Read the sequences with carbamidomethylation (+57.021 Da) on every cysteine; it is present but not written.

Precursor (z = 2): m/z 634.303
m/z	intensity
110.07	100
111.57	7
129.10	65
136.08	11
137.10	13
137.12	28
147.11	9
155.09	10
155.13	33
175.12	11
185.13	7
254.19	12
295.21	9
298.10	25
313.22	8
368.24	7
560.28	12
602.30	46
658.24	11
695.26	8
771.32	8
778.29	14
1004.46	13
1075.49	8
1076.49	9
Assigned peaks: y(1) at 155.13 | y(2) at 254.19 | y(3) at 368.24 | b(2) at 298.10 | b(5) at 658.24 | y(1)-18 at 137.12 | H immonium at 110.07
Possible peptides: {"HCNM(ox)VLENVK(+8)": "almost certain, 99%"}
Elemental formula: C45[13C]6H86N14[15N]2O17S2; Calculated mass: 1266.5940 Da; Matched intensity: 45%; Bonds covered: 5 of 9; Source protein: Small nuclear ribonucleoprotein Sm D2 (SNRPD2, P62316); Protein's organism: Homo sapiens; Order taken from the database: H1-C2, N3-V5, L6-E7

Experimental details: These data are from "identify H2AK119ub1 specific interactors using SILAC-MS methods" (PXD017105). The sample originates from Homo sapiens. Recorded for this sample: strain: HEK293T; material: nuclear extract pull-down; extract: mononucleosome pull-down, in-gel digest; bait: H2AK119ub1 mononucleosome and unmodified H2A mononucleosome mixed. Protease for the digest: trypsin. How were the spectra acquired? On Q Exactive, using HCD.